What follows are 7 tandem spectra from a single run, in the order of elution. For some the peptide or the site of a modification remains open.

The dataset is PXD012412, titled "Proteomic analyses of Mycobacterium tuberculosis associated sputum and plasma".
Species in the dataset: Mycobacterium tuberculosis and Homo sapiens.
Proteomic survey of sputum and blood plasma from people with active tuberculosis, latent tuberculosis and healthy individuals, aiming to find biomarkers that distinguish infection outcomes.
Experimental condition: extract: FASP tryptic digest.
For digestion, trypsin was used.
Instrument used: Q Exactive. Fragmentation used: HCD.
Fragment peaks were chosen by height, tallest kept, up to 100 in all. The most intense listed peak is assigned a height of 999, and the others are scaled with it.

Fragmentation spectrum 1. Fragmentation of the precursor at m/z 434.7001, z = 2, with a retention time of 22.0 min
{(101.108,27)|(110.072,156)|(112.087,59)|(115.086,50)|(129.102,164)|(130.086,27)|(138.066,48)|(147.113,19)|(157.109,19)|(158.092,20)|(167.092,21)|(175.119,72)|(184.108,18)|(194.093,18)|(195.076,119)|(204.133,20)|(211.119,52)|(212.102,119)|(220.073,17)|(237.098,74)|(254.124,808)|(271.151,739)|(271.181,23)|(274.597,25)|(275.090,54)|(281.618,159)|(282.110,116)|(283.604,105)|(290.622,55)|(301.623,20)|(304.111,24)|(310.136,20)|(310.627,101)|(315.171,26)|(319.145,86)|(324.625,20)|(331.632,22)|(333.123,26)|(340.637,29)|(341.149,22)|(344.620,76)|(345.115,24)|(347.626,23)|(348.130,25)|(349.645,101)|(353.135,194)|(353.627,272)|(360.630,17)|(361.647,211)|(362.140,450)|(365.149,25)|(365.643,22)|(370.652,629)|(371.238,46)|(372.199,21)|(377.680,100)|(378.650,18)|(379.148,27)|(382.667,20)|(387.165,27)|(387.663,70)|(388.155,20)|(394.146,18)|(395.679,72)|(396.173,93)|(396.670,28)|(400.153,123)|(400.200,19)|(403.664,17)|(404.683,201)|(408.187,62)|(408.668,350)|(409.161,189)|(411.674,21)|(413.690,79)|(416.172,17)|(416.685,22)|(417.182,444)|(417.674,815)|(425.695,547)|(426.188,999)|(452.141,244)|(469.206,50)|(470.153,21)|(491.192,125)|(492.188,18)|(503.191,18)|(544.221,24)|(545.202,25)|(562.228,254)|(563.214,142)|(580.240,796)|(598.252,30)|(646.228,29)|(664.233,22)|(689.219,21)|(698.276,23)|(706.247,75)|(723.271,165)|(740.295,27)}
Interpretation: unknown

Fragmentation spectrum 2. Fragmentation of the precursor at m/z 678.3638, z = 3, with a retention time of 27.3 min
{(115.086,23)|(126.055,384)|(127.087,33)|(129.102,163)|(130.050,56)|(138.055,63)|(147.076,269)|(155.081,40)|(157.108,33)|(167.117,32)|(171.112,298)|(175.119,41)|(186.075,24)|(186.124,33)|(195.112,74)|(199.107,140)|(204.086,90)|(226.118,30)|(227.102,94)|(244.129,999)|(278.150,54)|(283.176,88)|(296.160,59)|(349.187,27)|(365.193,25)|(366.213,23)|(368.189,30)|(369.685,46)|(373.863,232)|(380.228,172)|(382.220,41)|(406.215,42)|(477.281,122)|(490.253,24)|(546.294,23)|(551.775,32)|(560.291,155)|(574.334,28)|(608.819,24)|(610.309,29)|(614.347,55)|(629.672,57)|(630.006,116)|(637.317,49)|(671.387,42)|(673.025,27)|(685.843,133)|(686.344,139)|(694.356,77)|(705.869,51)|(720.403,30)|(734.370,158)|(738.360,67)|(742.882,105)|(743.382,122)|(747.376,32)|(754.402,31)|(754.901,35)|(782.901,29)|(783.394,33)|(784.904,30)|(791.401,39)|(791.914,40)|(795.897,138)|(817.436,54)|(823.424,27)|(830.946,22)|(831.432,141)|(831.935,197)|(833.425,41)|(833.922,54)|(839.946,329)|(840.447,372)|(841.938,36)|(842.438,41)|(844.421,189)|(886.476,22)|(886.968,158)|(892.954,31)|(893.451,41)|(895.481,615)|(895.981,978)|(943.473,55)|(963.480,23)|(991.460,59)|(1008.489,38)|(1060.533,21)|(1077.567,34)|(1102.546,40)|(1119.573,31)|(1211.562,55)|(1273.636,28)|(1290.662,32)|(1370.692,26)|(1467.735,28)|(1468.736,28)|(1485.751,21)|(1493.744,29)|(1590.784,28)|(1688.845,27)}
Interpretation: not identified

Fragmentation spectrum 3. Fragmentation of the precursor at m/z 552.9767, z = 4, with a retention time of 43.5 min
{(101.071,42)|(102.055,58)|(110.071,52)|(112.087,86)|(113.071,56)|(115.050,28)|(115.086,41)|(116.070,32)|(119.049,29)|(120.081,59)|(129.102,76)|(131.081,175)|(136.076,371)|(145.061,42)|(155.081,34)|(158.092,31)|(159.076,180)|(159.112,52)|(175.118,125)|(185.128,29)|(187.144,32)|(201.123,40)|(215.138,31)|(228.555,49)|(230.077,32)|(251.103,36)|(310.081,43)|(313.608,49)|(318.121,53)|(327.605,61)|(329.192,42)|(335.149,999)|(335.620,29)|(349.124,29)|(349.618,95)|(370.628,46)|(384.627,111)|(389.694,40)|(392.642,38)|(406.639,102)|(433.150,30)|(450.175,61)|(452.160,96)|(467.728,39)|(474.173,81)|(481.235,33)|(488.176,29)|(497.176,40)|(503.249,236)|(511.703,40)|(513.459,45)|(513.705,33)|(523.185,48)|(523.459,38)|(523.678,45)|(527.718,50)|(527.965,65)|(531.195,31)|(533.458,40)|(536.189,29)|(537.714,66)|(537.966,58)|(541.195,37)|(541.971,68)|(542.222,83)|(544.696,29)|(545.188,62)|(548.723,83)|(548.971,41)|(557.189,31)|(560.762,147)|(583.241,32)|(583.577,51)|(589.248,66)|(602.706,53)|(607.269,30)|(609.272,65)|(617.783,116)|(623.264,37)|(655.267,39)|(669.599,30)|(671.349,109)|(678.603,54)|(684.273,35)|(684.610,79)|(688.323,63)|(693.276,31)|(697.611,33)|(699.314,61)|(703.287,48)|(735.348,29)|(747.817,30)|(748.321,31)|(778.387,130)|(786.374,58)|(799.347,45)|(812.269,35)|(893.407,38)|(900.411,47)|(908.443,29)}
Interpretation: TGSGDIENYNDATQVRDC[Carbamidomethyl]R, carrying a calcium ion in place of two protons (+37.947 Da) at an undetermined site (prob. 90%)
Fragment assignments:
y1 175.118
y2 335.149
y3 450.175
y7(2+) 467.728
y8(2+) 503.249
y9(2+) 560.762
y10(2+) 617.783
y11(2+) 699.314
y16(3+) 655.267
y17(3+) 684.273
y17(4+) 513.459
y18(3+) 703.287
y18(4+) 527.718
b2 159.076
b8 812.269
y1-17 158.092
y2-17 318.121
y3-17 433.150
y4-17 589.248
y5-17 688.323
y10-17(2+) 609.272
y12-17(2+) 747.817
a2 131.081
p-17(4+) 548.723
int. GS 145.061
int. ND 230.077
imm Q 101.071
imm E 102.055
imm R-17 112.087
imm Y 136.076
y18(4+) isotope 527.965
p-17(4+) isotope 548.971
y17(3+) isotope 684.610
y12-17(2+) isotope 748.321

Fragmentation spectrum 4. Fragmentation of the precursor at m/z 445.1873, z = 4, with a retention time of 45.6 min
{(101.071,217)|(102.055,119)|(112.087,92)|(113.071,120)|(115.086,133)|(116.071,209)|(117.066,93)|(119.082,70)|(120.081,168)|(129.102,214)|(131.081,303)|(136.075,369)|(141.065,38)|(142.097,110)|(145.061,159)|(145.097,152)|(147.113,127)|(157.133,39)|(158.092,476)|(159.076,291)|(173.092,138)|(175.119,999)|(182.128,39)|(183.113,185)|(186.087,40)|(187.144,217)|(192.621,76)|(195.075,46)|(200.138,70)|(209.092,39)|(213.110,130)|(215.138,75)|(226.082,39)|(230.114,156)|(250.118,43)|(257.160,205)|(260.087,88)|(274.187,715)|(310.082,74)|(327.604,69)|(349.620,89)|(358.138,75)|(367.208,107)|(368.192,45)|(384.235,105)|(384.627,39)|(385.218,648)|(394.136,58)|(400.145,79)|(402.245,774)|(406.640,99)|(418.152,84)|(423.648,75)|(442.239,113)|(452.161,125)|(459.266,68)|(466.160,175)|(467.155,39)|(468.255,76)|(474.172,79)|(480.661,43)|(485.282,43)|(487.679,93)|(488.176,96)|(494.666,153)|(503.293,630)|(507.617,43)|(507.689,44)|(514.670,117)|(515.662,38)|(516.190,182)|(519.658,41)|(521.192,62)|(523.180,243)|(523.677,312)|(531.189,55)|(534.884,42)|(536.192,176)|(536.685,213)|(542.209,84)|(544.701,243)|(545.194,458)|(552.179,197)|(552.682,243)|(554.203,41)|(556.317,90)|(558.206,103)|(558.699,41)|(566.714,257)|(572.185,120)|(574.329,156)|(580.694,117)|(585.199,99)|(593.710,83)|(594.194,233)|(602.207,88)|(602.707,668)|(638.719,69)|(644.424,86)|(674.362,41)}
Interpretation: TGSGDIENYNDATQVR plus a calcium ion in place of two protons (+37.947 Da), site not determined (prob. 40%); alternatively other (prob. 60%)
Fragment assignments:
y1 175.119
y2 274.187
y3 402.245
y4 503.293
y5 574.329
b2 159.076
y1-17 158.092
y2-17 257.160
y3-18 384.235
y3-17 385.218
y4-18 485.282
y5-18 556.317
b2-18 141.065
a2 131.081
imm Q 101.071
imm E 102.055
imm R-17 112.087
imm Y 136.075

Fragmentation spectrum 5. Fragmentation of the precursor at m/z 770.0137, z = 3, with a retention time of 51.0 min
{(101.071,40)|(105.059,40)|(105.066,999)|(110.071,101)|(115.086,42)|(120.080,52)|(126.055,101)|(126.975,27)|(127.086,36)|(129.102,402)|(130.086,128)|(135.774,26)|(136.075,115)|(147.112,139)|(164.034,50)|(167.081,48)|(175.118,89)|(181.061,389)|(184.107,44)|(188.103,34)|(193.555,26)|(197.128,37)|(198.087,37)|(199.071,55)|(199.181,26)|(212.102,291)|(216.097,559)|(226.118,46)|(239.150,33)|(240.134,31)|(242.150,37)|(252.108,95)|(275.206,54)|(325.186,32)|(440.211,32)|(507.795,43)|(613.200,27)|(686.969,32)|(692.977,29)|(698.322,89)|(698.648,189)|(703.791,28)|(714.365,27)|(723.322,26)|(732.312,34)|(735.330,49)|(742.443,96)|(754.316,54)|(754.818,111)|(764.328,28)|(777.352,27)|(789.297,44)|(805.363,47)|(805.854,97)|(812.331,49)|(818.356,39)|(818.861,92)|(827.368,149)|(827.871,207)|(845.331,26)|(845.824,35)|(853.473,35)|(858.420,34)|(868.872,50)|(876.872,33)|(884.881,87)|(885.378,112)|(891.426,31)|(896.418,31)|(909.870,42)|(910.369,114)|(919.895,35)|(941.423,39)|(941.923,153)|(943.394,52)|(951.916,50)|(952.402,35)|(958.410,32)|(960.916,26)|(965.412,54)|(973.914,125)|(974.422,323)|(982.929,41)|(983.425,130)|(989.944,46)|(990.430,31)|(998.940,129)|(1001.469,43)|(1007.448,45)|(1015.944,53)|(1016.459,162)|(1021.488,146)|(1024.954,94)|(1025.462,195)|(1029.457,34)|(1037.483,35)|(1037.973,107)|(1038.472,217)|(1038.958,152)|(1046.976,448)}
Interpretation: SQPNLDTC[Carbamidomethyl]AFHEQPELQKK, carrying a calcium ion in place of two protons (+37.947 Da) at an undetermined site (prob. 40%); alternatively other (prob. 60%)
Fragment assignments:
y1 147.112
y2 275.206
y6 742.443
y8 1037.483
y13(2+) 827.368
y14(2+) 884.881
y15(2+) 941.423
y17(2+) 1046.976
b2 216.097
y1-18 129.102
y1-17 130.086
y7-17 853.473
y13-18(2+) 818.356
y13-17(2+) 818.861
y17-18(2+) 1037.973
b2-18 198.087
b2-17 199.071
a2 188.103
int. PNL 325.186
int. PNLD 440.211
imm Q 101.071
imm H 110.071
imm F 120.080
y13(2+) isotope 827.871
y14(2+) isotope 885.378
y17-18(2+) isotope 1038.472

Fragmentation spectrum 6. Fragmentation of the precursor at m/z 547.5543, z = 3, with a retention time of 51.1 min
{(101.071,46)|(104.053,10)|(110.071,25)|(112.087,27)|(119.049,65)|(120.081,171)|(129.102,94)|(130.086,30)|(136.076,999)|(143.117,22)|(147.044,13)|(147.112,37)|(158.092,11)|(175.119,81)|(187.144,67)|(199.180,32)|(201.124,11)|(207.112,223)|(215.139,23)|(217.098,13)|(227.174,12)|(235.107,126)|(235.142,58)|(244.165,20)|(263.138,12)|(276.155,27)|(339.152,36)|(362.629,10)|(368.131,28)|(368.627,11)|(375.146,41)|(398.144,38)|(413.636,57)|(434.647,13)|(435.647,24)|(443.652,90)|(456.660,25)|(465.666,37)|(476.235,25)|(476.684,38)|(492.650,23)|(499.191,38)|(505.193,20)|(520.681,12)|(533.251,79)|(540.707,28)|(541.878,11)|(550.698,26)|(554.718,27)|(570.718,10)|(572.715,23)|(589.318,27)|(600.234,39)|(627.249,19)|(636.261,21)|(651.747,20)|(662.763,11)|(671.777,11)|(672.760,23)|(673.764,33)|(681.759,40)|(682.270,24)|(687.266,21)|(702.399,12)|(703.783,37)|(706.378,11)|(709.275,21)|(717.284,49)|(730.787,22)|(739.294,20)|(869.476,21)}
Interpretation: YAYVVDAC[Carbamidomethyl]QPTC[Carbamidomethyl]R plus a calcium ion in place of two protons (+37.947 Da), site not determined (prob. 30%); alternatively other (prob. 70%)
Fragment assignments:
y1 175.119
y4 533.251
y9(2+) 572.715
y11(2+) 703.783
y12(2+) 739.294
b2 235.107
y1-17 158.092
y12-17(2+) 730.787
b2-18 217.098
a2 207.112
p-17(3+) 541.878
int. YV-28 235.142
int. YV 263.138
imm Q 101.071
imm R-17 112.087
imm Y 136.076

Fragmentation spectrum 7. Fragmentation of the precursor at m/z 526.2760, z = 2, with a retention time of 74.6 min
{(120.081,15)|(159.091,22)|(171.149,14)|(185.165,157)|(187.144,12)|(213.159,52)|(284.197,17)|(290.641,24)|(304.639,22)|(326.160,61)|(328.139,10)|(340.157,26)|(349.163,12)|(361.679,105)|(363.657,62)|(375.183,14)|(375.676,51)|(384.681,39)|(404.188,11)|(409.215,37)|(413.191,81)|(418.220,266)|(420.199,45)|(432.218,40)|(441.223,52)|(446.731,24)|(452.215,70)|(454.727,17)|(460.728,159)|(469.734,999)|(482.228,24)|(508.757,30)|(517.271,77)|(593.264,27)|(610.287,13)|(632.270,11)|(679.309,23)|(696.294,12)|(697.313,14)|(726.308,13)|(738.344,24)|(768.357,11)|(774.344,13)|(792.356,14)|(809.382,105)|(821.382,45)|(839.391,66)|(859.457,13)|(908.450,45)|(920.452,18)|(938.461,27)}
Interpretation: unknown